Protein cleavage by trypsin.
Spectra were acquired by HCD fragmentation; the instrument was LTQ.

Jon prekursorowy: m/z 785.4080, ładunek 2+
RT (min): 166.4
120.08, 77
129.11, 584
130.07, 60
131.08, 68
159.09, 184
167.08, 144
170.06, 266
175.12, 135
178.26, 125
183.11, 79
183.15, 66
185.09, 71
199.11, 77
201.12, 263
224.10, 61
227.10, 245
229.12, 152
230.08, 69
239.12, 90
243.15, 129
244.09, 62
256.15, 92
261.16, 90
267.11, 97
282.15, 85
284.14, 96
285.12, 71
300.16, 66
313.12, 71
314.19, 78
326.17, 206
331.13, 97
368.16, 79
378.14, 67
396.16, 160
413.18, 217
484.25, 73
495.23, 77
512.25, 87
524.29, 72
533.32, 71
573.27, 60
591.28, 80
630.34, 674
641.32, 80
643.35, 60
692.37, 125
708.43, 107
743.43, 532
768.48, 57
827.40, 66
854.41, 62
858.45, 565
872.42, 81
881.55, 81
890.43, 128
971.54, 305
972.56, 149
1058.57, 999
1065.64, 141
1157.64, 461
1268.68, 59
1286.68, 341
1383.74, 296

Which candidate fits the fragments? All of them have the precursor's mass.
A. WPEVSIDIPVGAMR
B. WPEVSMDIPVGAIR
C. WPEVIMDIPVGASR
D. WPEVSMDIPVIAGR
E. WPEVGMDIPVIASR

The answer is A, WPEVSIDIPVGAMR. Matched ions (b and y): 14 for A, 10 for B, 9 for C, 10 for D and 9 for E.

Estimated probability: 99%
Matched peaks: 175.12 y1, 630.34 y6, 743.43 y7, 858.45 y8, 971.54 y9, 1058.57 y10, 1157.64 y11, 1286.68 y12, 1383.74 y13, 692.37 y13^2, 284.14 b2, 413.18 b3, 512.25 b4, 827.40 b7, 1268.68 y12-H2O, 256.15 a2, 484.25 a4, 183.11 internal SI-H2O, 199.11 internal PE-CO, 201.12 internal SI, 227.10 internal PE, 229.12 internal EV, 326.17 internal PEV, 641.32 internal PEVSID, 159.09 immonium W